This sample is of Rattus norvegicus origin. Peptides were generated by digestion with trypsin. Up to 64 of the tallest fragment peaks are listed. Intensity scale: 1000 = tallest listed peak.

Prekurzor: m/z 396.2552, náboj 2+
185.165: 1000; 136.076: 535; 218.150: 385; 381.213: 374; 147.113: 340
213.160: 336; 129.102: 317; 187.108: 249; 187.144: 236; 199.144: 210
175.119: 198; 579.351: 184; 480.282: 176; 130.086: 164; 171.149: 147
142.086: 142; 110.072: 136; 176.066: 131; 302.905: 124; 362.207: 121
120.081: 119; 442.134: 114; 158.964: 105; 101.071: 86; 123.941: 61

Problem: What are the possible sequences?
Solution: VLVVYAK
Conf.: 0.99

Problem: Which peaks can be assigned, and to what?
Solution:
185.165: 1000 a2; 136.076: 535 imm. Y; 218.150: 385 y2; 381.213: 374 y3; 147.113: 340 y1
213.160: 336 b2; 129.102: 317 y1-H2O; 187.108: 249 none; 187.144: 236 none; 199.144: 210 VV internal
175.119: 198 none; 579.351: 184 y5; 480.282: 176 y4; 130.086: 164 y1-NH3; 171.149: 147 VV-CO internal
142.086: 142 none; 110.072: 136 none; 176.066: 131 none; 302.905: 124 none; 362.207: 121 VVY internal
120.081: 119 none; 442.134: 114 none; 158.964: 105 none; 101.071: 86 none; 123.941: 61 none